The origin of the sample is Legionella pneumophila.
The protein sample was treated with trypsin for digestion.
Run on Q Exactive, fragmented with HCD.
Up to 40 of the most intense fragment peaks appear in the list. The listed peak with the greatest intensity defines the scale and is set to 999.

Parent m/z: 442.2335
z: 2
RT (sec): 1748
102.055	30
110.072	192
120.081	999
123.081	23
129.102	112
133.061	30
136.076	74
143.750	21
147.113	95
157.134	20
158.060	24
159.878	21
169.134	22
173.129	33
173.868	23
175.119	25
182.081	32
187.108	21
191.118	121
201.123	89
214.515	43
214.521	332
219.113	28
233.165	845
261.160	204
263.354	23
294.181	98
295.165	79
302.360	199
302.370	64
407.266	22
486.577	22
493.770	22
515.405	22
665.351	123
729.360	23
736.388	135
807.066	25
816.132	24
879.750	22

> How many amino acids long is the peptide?
Its length is 7 residues.

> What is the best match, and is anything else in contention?
FAEEIFK, 98%

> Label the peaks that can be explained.
147.113 y1 | 294.181 y2 | 407.266 y3 | 665.351 y5 | 736.388 y6 | 219.113 b2 | 129.102 y1-H2O | 191.118 a2 | 102.055 E immonium | 120.081 F immonium

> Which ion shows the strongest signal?
m/z 120.081, ion F immonium, the immonium ion of phenylalanine.

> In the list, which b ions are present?
b2.